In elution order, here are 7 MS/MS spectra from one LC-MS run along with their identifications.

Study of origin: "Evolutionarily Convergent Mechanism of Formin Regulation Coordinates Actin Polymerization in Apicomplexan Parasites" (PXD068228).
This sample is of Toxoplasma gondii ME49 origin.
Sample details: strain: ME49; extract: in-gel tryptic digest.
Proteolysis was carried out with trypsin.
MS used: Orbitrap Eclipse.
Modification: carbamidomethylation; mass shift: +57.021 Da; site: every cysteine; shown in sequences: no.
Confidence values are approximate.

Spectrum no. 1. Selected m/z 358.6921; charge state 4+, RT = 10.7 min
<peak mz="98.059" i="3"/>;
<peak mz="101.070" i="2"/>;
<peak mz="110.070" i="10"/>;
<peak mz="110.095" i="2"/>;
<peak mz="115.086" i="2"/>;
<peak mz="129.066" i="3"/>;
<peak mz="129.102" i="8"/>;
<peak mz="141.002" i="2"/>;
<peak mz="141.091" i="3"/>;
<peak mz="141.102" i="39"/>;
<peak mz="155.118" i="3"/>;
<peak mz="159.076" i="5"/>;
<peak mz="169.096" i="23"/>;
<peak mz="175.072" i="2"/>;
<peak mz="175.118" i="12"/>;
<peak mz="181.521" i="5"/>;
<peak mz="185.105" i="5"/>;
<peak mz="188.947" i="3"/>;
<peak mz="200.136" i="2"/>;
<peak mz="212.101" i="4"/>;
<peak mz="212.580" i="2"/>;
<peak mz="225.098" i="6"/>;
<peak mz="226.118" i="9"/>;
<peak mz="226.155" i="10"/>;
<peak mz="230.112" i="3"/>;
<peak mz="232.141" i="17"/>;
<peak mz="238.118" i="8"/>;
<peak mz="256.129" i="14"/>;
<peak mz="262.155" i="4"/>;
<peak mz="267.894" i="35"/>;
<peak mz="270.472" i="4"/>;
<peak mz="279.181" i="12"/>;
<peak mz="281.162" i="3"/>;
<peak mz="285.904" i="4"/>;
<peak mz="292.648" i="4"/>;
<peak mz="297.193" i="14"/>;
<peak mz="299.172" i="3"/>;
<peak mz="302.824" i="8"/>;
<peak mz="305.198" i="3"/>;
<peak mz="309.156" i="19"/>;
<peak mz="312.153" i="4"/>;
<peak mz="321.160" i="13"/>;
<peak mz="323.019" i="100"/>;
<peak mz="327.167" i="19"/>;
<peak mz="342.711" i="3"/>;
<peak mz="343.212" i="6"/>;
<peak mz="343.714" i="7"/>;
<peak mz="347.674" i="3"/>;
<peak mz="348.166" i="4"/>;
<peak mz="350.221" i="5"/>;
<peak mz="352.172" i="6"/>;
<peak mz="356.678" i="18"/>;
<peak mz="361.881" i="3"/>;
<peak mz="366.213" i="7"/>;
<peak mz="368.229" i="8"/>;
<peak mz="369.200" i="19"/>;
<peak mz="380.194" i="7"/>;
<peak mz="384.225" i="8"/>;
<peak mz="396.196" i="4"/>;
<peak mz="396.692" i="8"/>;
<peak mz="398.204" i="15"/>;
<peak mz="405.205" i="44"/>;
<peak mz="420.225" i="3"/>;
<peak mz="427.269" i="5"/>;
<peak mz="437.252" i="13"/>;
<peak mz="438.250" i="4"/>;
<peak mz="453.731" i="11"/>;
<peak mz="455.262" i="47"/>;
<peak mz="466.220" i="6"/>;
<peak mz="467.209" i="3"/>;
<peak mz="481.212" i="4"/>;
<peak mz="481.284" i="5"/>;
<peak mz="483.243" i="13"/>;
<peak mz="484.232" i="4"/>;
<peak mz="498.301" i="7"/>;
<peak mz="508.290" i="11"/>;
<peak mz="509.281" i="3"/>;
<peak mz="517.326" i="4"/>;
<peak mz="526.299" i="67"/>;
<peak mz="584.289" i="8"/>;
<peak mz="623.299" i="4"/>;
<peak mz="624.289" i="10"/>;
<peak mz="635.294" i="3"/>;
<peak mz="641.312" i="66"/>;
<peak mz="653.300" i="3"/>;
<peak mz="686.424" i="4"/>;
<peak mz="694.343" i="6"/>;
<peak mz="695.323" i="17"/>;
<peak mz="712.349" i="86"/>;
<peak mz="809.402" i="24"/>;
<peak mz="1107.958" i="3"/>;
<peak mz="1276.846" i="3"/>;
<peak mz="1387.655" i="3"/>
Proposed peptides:
1) KPASAAPPAGTNHGR, probability 99%
Molecular formula: C60H98N22O19
Calculated monoisotopic mass: 1430.7379 Da
Bond coverage: 13 of 14
Peak assignments: 101.070 (internal AG-CO) | 110.070 (immonium H) | 129.066 (internal AG) | 141.102 (internal PA-CO) | 159.076 (internal AS) | 169.096 (internal PA) | 175.118 (y1) | 185.105 (y3++) | 212.101 (internal ASA-H2O) | 226.118 (internal PAG) | 226.155 (b2) | 230.112 (internal ASA) | 232.141 (y2) | 238.118 (y7+++) | 256.129 (internal PAS) | 270.472 (y8+++) | 279.181 (b3-H2O) | 292.648 (y5++) | 297.193 (b3) | 302.824 (y9+++) | 312.153 (y6-H2O++) | 321.160 (y6++) | 327.167 (internal PASA) | 347.674 (y7-H2O++) | 348.166 (y7-NH3++) | 352.172 (y3-NH3) | 356.678 (y7++) | 366.213 (b4-H2O) | 369.200 (y3) | 384.225 (b4) | 396.196 (y8-H2O++) | 396.692 (y8-NH3++) | 398.204 (internal PASAA) | 405.205 (y8++) | 427.269 (a5) | 437.252 (b5-H2O) | 453.731 (y9++) | 455.262 (b5) | 466.220 (y4-NH3) | 483.243 (y4) | 498.301 (a6) | 508.290 (b6-H2O) | 526.299 (b6) | 584.289 (y5) | 623.299 (y6-H2O) | 624.289 (y6-NH3) | 641.312 (y6) | 694.343 (y7-H2O) | 695.323 (y7-NH3) | 712.349 (y7) | 809.402 (y8)

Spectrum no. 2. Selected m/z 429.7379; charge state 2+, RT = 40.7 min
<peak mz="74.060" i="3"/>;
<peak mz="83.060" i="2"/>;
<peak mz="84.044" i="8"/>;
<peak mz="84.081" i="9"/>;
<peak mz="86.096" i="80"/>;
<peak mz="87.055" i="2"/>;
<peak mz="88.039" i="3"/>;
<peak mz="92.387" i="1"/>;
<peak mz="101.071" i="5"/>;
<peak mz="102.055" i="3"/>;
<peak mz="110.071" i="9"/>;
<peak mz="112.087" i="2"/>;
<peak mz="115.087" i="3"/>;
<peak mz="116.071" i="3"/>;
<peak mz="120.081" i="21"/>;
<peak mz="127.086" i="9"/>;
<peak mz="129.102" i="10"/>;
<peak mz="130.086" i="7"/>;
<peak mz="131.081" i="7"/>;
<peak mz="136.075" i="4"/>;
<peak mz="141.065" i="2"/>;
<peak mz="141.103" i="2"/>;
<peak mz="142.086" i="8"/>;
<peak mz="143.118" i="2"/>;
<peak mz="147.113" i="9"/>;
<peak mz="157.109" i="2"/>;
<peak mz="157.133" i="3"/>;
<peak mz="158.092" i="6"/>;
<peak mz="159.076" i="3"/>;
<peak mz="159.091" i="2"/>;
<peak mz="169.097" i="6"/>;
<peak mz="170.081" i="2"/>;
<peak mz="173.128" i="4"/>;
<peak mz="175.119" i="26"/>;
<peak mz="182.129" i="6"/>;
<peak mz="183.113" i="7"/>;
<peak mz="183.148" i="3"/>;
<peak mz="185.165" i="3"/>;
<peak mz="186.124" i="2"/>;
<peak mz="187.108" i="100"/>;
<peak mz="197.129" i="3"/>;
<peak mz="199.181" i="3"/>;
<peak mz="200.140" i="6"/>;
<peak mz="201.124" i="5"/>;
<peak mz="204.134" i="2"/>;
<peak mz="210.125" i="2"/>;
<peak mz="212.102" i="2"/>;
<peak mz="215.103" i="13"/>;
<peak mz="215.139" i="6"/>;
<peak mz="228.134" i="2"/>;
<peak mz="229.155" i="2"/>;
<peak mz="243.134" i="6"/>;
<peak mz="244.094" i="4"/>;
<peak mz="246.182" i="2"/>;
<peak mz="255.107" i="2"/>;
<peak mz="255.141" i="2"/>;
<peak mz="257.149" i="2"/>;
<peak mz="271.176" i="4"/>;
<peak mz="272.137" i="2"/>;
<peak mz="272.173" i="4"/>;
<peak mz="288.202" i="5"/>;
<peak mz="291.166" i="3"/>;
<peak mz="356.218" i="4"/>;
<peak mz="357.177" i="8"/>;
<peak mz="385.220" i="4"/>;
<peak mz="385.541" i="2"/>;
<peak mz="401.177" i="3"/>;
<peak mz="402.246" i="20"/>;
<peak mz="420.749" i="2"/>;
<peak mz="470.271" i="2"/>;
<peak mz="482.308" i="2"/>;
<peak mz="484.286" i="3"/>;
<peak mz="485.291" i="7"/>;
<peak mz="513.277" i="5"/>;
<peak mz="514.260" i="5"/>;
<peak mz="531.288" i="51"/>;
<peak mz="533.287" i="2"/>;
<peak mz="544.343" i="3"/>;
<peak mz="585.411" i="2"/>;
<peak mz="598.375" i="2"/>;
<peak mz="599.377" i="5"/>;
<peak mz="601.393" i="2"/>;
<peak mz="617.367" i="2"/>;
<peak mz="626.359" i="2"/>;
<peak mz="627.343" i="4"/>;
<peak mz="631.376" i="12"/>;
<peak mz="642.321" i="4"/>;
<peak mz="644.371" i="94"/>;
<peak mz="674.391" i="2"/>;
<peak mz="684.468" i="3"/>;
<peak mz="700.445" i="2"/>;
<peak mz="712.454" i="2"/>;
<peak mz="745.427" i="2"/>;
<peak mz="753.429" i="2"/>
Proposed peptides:
1) DVIENLR, probability 99%
Molecular formula: C36H63N11O13
Calculated monoisotopic mass: 857.4607 Da
Bond coverage: 5 of 6
Peak assignments: 84.044 (immonium E-H2O) | 86.096 (immonium L/I) | 87.055 (immonium N) | 88.039 (a1) | 102.055 (immonium E) | 112.087 (immonium R-NH3) | 157.109 (y1-H2O) | 158.092 (y1-NH3) | 175.119 (y1) | 187.108 (a2) | 200.140 (internal NL-CO) | 215.103 (b2) | 215.139 (internal IE-CO) | 228.134 (internal NL) | 243.134 (internal IE) | 244.094 (internal EN) | 271.176 (y2-NH3) | 288.202 (y2) | 357.177 (internal IEN) | 385.220 (y3-NH3) | 402.246 (y3) | 513.277 (y4-H2O) | 514.260 (y4-NH3) | 531.288 (y4) | 626.359 (y5-H2O) | 627.343 (y5-NH3) | 644.371 (y5)

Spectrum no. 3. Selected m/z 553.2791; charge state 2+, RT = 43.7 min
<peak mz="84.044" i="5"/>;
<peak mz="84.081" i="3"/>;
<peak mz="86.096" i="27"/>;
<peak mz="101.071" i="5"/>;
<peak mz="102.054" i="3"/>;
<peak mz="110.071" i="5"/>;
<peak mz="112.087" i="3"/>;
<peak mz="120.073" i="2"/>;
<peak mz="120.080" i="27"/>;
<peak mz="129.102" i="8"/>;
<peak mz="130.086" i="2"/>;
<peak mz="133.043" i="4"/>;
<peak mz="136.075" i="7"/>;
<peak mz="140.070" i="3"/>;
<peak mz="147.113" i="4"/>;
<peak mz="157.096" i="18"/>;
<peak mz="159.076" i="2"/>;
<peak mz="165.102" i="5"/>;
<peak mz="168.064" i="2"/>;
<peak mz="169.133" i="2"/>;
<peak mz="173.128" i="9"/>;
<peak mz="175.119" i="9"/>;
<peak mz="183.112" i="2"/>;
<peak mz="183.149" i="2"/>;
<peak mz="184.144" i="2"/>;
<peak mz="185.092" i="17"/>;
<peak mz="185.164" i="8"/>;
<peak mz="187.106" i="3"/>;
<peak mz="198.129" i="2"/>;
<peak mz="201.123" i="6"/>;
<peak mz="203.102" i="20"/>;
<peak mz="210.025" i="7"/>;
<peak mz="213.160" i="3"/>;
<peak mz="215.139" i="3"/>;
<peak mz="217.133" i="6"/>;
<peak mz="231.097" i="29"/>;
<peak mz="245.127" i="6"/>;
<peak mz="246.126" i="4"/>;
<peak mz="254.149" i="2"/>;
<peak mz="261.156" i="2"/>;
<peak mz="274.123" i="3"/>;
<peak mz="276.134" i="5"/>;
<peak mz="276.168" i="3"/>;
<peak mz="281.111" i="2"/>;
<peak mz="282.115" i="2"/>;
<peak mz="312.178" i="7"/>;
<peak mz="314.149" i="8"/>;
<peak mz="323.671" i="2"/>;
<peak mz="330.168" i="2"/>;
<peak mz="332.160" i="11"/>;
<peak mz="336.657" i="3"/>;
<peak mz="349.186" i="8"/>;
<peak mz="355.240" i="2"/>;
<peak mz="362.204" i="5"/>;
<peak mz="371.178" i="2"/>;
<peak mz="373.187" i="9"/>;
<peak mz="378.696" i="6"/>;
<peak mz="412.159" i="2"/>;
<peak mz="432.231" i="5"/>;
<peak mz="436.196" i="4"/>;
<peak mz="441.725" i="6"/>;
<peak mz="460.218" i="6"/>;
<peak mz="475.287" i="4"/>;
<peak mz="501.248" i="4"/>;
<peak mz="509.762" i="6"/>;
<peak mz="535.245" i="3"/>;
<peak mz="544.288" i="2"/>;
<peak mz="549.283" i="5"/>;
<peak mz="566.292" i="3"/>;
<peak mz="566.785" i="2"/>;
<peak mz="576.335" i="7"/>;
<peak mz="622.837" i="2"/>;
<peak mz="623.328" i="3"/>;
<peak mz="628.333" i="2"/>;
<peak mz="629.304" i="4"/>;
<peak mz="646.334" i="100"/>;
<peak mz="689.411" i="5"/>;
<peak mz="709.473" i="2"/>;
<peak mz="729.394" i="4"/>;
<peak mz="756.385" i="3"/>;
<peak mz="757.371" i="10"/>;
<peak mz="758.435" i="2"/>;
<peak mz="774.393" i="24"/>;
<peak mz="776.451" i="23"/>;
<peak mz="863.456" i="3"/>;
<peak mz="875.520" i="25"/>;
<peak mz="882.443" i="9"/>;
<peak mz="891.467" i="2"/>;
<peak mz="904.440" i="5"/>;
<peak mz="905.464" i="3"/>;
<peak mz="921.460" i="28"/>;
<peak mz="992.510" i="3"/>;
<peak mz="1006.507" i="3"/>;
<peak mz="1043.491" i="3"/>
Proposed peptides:
1) SPFQPLCTR, probability 99%
Molecular formula: C48H76N14O14S
Calculated monoisotopic mass: 1104.5386 Da
Bond coverage: 8 of 8
Peak assignments: 84.044 (immonium Q-NH3) | 86.096 (immonium L/I) | 101.071 (immonium Q) | 112.087 (immonium R-NH3) | 120.080 (immonium F) | 133.043 (immonium C(cam)) | 157.096 (a2) | 175.119 (y1) | 185.092 (b2) | 217.133 (internal PF-CO) | 245.127 (internal PF) | 246.126 (internal LC-CO) | 274.123 (internal LC) | 276.134 (internal FQ) | 276.168 (y2) | 314.149 (b3-H2O) | 323.671 (y5++) | 332.160 (b3) | 373.187 (internal PFQ) | 378.696 (y6-H2O++) | 436.196 (y3) | 460.218 (b4) | 501.248 (y8-NH3++) | 509.762 (y8++) | 549.283 (y4) | 628.333 (y5-H2O) | 629.304 (y5-NH3) | 646.334 (y5) | 756.385 (y6-H2O) | 757.371 (y6-NH3) | 774.393 (y6) | 904.440 (y7-NH3) | 921.460 (y7)

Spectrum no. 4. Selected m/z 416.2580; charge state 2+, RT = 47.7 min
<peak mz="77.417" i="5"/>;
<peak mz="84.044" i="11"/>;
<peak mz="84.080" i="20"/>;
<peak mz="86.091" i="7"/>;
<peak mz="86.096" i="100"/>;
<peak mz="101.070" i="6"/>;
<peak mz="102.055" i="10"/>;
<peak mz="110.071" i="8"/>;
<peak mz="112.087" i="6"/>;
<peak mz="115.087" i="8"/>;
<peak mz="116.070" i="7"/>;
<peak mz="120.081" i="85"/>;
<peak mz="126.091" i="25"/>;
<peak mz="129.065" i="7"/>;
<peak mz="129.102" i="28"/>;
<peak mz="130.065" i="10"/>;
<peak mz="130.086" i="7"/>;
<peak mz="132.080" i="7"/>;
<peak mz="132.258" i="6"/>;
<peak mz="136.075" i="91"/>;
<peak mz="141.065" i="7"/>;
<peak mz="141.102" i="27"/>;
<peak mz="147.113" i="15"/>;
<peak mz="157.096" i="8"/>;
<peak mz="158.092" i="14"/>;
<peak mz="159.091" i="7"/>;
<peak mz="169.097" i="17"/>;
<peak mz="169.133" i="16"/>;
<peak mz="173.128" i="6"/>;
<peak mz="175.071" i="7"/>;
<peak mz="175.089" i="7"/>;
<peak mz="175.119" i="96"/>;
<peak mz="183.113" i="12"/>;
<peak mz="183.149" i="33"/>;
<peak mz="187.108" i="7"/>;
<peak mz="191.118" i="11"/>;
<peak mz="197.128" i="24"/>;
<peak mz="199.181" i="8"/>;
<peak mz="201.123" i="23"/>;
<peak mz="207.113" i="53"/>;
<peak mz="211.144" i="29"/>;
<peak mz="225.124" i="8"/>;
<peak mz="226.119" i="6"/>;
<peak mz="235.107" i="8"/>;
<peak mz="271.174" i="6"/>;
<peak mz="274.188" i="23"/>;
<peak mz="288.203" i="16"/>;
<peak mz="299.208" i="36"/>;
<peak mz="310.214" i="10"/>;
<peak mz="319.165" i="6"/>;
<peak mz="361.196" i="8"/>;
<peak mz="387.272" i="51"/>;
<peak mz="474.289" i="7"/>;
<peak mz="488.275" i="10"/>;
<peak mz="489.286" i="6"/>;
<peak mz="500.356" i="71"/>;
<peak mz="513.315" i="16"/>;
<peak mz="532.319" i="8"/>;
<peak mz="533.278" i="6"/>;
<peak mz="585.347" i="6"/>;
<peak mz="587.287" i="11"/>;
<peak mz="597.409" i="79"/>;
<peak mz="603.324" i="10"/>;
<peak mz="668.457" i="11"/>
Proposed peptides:
1) YAPLVLR, probability 99%
Molecular formula: C40H66N10O9
Calculated monoisotopic mass: 830.5014 Da
Bond coverage: 5 of 6
Peak assignments: 86.096 (immonium L/I) | 112.087 (immonium R-NH3) | 136.075 (immonium Y) | 141.102 (internal AP-CO) | 158.092 (y1-NH3) | 169.097 (internal AP) | 175.119 (y1) | 183.149 (internal PL-CO) | 207.113 (a2) | 211.144 (internal PL) | 235.107 (b2) | 271.174 (y2-NH3) | 288.203 (y2) | 299.208 (y5++) | 310.214 (internal PLV) | 387.272 (y3) | 500.356 (y4) | 597.409 (y5)

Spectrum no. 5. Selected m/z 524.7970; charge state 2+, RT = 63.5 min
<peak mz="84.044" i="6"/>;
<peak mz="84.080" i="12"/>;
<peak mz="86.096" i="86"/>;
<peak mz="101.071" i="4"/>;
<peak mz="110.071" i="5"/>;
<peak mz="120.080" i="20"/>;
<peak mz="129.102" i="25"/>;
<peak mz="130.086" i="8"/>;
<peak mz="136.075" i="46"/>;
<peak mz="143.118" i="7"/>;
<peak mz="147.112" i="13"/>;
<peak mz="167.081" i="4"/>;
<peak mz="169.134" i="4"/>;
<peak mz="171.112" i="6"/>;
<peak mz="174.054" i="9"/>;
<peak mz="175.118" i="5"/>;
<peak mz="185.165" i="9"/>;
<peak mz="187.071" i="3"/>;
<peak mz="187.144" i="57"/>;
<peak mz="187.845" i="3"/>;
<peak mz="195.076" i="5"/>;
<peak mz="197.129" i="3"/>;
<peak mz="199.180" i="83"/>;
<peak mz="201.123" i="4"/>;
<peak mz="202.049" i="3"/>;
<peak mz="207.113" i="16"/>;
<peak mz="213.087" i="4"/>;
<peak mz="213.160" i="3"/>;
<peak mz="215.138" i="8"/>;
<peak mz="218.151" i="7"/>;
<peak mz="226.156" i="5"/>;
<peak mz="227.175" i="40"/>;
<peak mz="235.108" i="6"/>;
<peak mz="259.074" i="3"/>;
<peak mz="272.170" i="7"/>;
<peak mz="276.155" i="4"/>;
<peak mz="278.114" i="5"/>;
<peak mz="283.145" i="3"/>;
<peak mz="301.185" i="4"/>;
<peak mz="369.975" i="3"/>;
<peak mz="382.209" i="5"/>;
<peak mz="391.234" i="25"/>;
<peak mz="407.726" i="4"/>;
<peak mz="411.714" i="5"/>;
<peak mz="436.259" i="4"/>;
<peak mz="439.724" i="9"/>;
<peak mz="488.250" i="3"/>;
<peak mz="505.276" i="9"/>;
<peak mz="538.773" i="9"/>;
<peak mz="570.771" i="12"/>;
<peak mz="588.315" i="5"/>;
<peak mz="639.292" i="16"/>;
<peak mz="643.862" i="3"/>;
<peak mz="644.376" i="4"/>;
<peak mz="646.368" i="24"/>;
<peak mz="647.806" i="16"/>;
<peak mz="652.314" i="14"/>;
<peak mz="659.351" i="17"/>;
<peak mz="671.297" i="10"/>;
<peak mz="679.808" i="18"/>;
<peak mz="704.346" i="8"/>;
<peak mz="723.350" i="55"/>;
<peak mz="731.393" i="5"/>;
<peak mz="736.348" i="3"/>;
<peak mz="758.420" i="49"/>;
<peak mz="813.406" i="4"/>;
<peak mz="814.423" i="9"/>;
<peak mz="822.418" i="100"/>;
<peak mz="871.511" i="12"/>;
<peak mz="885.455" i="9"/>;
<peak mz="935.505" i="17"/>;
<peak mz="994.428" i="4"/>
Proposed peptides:
1) LLVAM[+15.9949]NPFK, probability 99%
Molecular formula: C49H81N11O12S
Calculated monoisotopic mass: 1047.5787 Da
Bond coverage: 7 of 8
Peak assignments: 84.080 (immonium K-NH3) | 86.096 (immonium L/I) | 120.080 (immonium F) | 129.102 (y1-H2O) | 130.086 (y1-NH3) | 143.118 (internal VA-CO) | 147.112 (y1) | 171.112 (internal VA) | 185.165 (internal LV-CO) | 199.180 (a2) | 213.160 (internal LV) | 227.175 (b2) | 391.234 (y3) | 411.714 (y7++) | 488.250 (y4-NH3) | 505.276 (y4) | 588.315 (y5-CH4SO) | 652.314 (y5) | 659.351 (y6-CH4SO) | 723.350 (y6) | 758.420 (y7-CH4SO) | 822.418 (y7) | 885.455 (b8-NH3) | 935.505 (y8)

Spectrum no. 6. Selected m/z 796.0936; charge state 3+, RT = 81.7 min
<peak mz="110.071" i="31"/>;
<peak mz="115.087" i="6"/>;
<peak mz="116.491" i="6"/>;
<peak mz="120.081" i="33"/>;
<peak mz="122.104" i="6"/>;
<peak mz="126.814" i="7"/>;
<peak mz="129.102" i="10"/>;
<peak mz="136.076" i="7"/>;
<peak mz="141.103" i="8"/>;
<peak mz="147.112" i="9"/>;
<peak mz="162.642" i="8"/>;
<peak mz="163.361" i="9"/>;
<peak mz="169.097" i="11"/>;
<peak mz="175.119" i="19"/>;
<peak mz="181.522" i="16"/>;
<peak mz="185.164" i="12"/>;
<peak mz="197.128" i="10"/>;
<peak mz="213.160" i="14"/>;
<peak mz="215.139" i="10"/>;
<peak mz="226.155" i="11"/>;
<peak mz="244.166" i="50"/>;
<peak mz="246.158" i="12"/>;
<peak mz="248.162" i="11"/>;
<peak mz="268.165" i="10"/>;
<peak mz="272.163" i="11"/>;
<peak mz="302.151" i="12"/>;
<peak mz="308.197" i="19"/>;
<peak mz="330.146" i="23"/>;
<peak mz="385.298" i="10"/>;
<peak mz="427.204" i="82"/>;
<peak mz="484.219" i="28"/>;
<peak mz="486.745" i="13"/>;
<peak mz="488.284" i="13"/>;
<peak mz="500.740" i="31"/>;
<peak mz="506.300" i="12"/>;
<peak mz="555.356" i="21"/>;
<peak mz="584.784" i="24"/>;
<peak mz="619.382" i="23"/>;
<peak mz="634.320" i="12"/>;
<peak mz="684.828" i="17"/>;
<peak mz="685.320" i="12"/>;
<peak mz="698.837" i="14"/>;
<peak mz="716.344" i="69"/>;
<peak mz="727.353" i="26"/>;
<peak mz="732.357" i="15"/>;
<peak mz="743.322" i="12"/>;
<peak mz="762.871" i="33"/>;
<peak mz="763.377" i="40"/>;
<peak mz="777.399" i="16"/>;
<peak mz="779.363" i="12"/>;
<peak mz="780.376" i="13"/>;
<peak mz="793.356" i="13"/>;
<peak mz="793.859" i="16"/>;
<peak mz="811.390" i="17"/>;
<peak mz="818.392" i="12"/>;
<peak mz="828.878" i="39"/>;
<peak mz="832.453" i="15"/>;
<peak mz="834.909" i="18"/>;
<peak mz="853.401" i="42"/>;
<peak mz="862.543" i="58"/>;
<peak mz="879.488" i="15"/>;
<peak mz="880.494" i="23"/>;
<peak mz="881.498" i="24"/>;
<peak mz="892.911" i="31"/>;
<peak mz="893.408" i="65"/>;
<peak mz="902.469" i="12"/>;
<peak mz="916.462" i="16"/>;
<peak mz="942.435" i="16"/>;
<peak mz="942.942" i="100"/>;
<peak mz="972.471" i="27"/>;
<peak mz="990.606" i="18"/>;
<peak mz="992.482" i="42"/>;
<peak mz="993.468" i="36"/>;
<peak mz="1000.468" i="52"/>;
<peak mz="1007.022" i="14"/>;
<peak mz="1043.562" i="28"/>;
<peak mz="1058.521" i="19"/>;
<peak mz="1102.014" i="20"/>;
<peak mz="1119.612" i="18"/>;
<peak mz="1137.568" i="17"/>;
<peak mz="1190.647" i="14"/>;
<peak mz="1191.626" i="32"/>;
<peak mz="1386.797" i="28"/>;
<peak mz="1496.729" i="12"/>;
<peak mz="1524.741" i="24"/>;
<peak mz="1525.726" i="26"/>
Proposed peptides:
1) REAEMVHFPAVEGAPPLPTIPK, probability 99%
Molecular formula: C109H172N28O30S
Calculated monoisotopic mass: 2385.2515 Da
Bond coverage: 12 of 21
Peak assignments: 110.071 (immonium H) | 120.081 (immonium F) | 129.102 (y1-H2O) | 147.112 (y1) | 226.155 (y2-H2O) | 244.166 (y2) | 268.165 (internal PAV) | 308.197 (internal PPL) | 427.204 (b7++) | 500.740 (b8++) | 506.300 (internal PPLPT) | 555.356 (y5) | 584.784 (b10++) | 619.382 (internal PPLPTI) | 634.320 (b11++) | 698.837 (b12++) | 716.344 (b6) | 727.353 (b13++) | 762.871 (b14++) | 763.377 (b14++ iso1) | 811.390 (b15++) | 853.401 (b7) | 862.543 (y8) | 916.462 (b17++) | 972.471 (a8) | 990.606 (y10) | 1000.468 (b8) | 1007.022 (y19-NH3++) | 1386.797 (y14) | 1496.729 (a14) | 1524.741 (b14)

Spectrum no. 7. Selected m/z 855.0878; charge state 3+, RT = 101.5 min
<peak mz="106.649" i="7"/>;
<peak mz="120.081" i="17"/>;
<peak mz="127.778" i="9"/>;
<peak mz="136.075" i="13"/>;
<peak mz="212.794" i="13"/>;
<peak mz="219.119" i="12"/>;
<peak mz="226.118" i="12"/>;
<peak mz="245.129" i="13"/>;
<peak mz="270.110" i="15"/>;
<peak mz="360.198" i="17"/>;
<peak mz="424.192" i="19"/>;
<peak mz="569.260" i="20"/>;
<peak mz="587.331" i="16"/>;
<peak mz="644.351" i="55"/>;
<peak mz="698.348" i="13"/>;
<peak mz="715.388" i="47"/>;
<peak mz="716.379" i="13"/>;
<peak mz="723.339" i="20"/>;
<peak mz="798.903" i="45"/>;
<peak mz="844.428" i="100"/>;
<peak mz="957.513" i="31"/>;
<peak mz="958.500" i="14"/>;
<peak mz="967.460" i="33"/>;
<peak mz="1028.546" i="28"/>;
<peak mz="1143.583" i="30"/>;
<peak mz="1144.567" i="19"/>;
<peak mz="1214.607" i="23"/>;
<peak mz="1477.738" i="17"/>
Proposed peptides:
1) LYM[+15.9949]VAEPFPDGLADAIEAGQVNAR, probability 99%
Molecular formula: C113H175N29O37S
Calculated monoisotopic mass: 2562.2424 Da
Bond coverage: 12 of 23
Peak assignments: 120.081 (immonium F) | 136.075 (immonium Y) | 245.129 (internal PF) | 270.110 (internal PDG) | 360.198 (y3) | 424.192 (b3) | 569.260 (internal PDGLAD) | 587.331 (y5) | 644.351 (y6) | 698.348 (y7-NH3) | 715.388 (y7) | 723.339 (b6) | 798.903 (y16++) | 844.428 (y8) | 957.513 (y9) | 967.460 (b8) | 1028.546 (y10) | 1143.583 (y11) | 1214.607 (y12)